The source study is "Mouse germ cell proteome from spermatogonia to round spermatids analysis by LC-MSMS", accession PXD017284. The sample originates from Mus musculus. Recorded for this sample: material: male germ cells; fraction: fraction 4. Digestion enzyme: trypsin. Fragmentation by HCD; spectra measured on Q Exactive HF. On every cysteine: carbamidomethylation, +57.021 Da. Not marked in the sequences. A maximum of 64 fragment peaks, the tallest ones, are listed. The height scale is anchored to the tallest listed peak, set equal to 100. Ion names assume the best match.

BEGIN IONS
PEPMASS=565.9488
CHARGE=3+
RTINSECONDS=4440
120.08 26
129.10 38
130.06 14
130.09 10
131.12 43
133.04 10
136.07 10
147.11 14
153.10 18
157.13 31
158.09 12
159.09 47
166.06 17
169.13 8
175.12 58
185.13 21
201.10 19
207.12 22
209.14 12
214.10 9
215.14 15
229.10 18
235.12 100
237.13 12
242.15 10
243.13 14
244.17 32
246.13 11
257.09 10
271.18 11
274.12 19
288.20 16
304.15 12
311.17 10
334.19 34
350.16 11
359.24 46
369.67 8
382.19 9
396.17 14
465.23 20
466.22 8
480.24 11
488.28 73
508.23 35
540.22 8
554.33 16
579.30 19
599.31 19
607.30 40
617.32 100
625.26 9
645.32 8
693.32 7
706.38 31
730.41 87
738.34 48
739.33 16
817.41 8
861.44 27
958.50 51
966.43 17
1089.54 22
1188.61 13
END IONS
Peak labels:
y1 175.12
y2 288.20
y3 359.24
y4 488.28
y5 617.32
y6 730.41
y7 861.44
y8 958.50
y9 1089.54
y10 1188.61
b2 274.12
b4 508.23
b5 607.30
b5 2+ 304.15
b6 738.34
b6 2+ 369.67
b8 966.43
y1-NH3 158.09
y2-NH3 271.18
y5-H2O 599.31
a2 246.13
a4 480.24
a5 579.30
internal AL-CO 157.13
internal AL 185.13
internal MP-CO 201.10
internal PH-CO 207.12
internal HV-CO 209.14
internal LE-CO 215.14
internal MP 229.10
internal PH 235.12
internal HV 237.13
internal LE 243.13
internal PHV 334.19
internal PHVM 465.23
internal PHVMPM 693.32
imm(C(cam)) 133.04
Putative peptide: LCPHVMPMLEEALR
Estimated confidence: near certain
Elemental formula: C73H122N20O20S3 | Theoretical neutral mass: 1694.8306 Da | Error: -3.6 ppm | Intensity explained: 71% | Backbone bonds with an ion: 11 of 13 | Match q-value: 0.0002 | From protein: Importin-4 (Ipo4, Q8VI75) | Residues: 349-362 | Taxon: Mus musculus | Order taken from the database: L1-C2, P3-H4